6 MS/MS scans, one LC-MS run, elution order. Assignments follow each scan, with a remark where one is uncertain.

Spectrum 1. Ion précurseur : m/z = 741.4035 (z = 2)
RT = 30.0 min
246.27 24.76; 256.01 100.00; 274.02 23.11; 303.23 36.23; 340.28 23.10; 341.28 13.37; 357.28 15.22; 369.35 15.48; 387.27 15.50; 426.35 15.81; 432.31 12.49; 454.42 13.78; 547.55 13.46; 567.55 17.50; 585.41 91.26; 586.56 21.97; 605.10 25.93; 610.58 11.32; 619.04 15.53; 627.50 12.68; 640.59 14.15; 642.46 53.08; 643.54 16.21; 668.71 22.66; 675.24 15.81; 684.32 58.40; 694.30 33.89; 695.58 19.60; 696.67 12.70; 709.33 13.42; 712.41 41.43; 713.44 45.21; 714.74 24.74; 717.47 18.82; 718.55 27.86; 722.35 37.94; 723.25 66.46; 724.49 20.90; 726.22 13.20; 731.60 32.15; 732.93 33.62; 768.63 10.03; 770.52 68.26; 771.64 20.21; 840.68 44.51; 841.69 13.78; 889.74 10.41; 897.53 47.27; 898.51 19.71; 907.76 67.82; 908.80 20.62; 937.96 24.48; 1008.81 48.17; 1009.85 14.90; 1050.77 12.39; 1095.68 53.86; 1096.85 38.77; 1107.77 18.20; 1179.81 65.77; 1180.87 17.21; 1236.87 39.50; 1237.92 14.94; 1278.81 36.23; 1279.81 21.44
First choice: DSALSTHK(cam)PIEVK (0.55) / DSALSTHKPIE(cam)VK (0.15) / DSALSTHKPIEVK(cam) (0.05)
Peak assignments, assuming the first:
  585.41 y5
  770.52 y6
  907.76 y7
  1095.68 y9
  1008.81 y8
  897.53 b8
  712.41 b7
  1096.85 y9 isotope
  605.10 y10++
  246.27 y2
  586.56 y5 isotope
  1279.81 y11
  908.80 y7 isotope
  771.64 y6 isotope
  898.51 b8 isotope
  1107.77 b10
  619.04 b11++
  387.27 b4
  369.35 b4-H2O
  357.28 y3-H2O
  1009.85 y8 isotope
  640.59 y11++
  454.42 y7++

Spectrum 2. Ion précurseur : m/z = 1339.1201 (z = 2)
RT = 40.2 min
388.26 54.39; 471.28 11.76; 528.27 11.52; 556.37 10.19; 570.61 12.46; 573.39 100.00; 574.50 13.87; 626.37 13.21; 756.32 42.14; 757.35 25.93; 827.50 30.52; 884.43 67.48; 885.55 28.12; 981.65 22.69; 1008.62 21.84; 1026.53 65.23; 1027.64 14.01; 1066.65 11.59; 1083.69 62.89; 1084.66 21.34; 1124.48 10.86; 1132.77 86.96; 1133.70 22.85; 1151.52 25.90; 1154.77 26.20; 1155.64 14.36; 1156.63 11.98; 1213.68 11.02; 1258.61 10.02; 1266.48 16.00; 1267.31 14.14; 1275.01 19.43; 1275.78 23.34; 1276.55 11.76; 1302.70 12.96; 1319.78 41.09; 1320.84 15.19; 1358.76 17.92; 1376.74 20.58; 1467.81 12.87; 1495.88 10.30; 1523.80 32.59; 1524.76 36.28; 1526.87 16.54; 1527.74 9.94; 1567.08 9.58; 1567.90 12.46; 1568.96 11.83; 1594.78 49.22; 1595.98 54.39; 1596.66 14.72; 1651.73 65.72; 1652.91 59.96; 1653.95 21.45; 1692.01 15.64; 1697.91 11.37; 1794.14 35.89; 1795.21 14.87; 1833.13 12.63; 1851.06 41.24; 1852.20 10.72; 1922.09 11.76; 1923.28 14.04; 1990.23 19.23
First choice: GAP(ox)GDRGEAGPP(ox)GPAGFAGPP(ox)GADGQP(ox)GAK (0.70)
Peak assignments:
  573.39 y6
  1132.77 y25++
  884.43 b10
  1651.73 b19
  1026.53 y11
  1083.69 y12
  1652.91 b19 isotope
  388.26 y4
  1594.78 b18
  756.32 b8
  1851.06 y21
  1319.78 b15
  1524.76 b17 isotope
  1794.14 y20
  1523.80 b17
  827.50 b9
  885.55 b10 isotope
  1154.77 y13
  757.35 b8 isotope
  1151.52 b13
  981.65 b11
  1008.62 y11-H2O
  1084.66 y12 isotope
  1376.74 b16
  1990.23 b23
  1358.76 y15
  1526.87 y17
  1320.84 b15 isotope
  1795.21 y20 isotope
  1155.64 y13 isotope
  1923.28 y22 isotope
  1027.64 y11 isotope
  574.50 y6 isotope
  1302.70 b15-NH3
  1922.09 y22
  1066.65 a12 or y12-NH3
  1852.20 y21 isotope
  556.37 y6-NH3
  1527.74 y17 isotope

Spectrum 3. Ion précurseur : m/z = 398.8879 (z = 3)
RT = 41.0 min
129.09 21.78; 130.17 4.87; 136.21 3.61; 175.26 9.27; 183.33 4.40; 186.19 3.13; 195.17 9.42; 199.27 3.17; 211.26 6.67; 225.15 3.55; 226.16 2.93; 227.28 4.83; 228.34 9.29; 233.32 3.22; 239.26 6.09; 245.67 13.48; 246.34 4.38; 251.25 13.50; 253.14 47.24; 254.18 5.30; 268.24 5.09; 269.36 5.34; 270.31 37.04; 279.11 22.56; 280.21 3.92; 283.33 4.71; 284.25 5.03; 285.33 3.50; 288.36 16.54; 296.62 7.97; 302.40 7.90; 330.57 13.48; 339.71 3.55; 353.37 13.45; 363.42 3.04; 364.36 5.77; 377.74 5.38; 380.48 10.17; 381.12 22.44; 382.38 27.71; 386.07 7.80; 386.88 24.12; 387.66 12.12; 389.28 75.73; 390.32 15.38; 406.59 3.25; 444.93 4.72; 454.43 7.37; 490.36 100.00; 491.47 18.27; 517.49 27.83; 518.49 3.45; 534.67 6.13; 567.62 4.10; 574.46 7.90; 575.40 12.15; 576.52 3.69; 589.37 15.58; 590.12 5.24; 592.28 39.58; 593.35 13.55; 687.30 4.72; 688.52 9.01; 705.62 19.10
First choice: (cam)-QKYDITTLR (0.55) / QKYD(cam)ITTLR (0.10) / QK(cam)YDITTLR (0.10)
Peak assignments, assuming the first:
  490.36 y4
  389.28 y3
  592.28 b4
  270.31 y2-H2O
  491.47 y4 isotope
  288.36 y2 or b4-NH3++
  390.32 y3 isotope
  593.35 b4 isotope
  245.67 y4++
  353.37 b5++
  195.17 y3++
  175.26 y1
  302.40 y5++
  454.43 b7++
  136.21 imm Y
  186.19 b1

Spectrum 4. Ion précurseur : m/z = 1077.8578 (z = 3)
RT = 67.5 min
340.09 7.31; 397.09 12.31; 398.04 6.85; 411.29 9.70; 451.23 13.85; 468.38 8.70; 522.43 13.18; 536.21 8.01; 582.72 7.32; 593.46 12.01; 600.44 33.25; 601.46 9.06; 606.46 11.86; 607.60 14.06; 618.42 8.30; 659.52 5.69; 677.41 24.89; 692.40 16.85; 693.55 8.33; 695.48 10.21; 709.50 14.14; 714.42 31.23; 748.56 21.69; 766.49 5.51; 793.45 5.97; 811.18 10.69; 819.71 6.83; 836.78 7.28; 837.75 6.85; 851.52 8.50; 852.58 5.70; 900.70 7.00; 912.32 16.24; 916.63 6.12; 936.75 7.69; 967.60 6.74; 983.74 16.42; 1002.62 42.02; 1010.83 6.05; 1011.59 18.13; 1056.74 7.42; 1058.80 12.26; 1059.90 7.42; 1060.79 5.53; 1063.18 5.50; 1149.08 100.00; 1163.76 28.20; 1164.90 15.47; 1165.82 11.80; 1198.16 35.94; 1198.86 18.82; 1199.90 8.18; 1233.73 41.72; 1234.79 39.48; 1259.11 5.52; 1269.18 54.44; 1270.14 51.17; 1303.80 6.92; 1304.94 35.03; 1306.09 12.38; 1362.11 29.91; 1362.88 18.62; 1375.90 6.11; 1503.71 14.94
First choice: LLGPQN(deam)AAAVFQAQNSDVQDSPQHNPEQAR (0.20) / LLGPQNAAAVFQAQNSDVQDSPQ(deam)HNPEQAR (0.15) / LLGPQNAAAVFQAQN(deam)SDVQDSPQHNPEQAR (0.10) / LLGPQNAAAVFQAQNSDVQ(deam)DSPQHNPEQAR (0.10)
Peak assignments, assuming the first:
  1269.18 y23++
  1233.73 y22++
  1198.16 y21++
  1304.94 y24++
  600.44 y5
  714.42 y6
  1362.11 y25++
  1163.76 y10
  677.41 b7-H2O
  748.56 b8-H2O
  983.74 y27+++
  1164.90 y10 isotope
  606.46 b6-H2O or b12++
  811.18 y14++
  695.48 b7
  601.46 y5 isotope
  851.52 y7
  936.75 b10
  852.58 y7 isotope
  766.49 b8

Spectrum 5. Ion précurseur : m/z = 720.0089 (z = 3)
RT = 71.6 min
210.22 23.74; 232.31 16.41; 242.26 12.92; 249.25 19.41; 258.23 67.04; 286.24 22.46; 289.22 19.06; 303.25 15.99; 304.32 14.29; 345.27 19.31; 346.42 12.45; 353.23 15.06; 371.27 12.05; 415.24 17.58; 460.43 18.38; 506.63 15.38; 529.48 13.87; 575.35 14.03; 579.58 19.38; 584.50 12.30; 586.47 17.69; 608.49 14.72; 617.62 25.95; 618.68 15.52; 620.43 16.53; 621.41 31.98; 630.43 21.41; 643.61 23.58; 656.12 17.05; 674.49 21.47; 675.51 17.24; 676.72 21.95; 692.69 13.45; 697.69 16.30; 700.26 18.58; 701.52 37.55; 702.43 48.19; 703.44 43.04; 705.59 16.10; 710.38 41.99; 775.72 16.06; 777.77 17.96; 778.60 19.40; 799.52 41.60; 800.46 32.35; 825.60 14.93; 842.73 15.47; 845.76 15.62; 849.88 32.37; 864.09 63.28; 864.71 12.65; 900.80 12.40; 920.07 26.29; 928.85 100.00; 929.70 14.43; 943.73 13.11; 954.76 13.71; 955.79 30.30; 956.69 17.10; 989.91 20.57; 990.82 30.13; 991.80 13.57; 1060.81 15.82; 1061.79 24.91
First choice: MVEAAKGAAANPENEDQQQR with an M+1 precursor (0.95)
PTMs: none
Species: Mus musculus
Order not shown by the fragments: M1-K6, G7-A8, A10-E15, D16-Q18, Q19-R20
Peak assignments:
  864.09 y16++ or b17++
  674.49 y5
  630.43 b6
  700.26 y12++
  415.24 b9++
  303.25 y2

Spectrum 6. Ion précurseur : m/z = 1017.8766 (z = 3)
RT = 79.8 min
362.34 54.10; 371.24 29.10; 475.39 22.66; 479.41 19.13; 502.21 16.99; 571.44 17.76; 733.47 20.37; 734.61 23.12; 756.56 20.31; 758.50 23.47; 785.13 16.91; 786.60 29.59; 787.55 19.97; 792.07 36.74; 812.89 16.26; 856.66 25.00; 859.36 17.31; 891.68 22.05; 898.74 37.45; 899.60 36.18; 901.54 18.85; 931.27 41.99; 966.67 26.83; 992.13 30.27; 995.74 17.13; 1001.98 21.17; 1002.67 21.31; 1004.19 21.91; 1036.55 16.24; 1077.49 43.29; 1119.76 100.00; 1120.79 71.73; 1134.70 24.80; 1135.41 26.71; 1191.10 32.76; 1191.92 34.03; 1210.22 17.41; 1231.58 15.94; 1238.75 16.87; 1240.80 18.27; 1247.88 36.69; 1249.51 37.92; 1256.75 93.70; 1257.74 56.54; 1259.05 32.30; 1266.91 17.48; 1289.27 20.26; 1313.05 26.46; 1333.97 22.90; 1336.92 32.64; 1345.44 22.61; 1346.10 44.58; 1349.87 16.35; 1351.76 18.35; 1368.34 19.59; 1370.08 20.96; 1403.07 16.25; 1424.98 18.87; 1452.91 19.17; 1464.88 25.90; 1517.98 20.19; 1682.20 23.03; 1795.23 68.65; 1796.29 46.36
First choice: VAEQELLDASERVQLLHTQNTSLINTK with an M+1 precursor (0.80) / VAEQ(deam)ELLDASERVQLLHTQNTSLINTK (0.05)
Species: Mus musculus
Peak assignments, assuming the first:
  1119.76 y10
  1256.75 y11
  1120.79 y10 isotope
  1795.23 b16
  1257.74 y11 isotope
  362.34 y3
  1796.29 b16 isotope
  1077.49 y19++
  1247.88 y22++
  1191.10 y21++
  966.67 b17++
  1134.70 y20++
  475.39 y4
  1345.44 b24++
  1452.91 b26++
  571.44 y5-NH3
  785.13 b14++
  1238.75 y11-H2O

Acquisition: Taxonomy: Mus musculus. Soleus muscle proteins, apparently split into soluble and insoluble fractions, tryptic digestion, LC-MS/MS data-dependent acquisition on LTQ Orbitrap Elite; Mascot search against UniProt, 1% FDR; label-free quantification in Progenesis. The proteins had been digested by trypsin. Note that the data were acquired on LTQ Orbitrap Elite with CID fragmentation. Fragment m/z values are accurate only to about 0.5.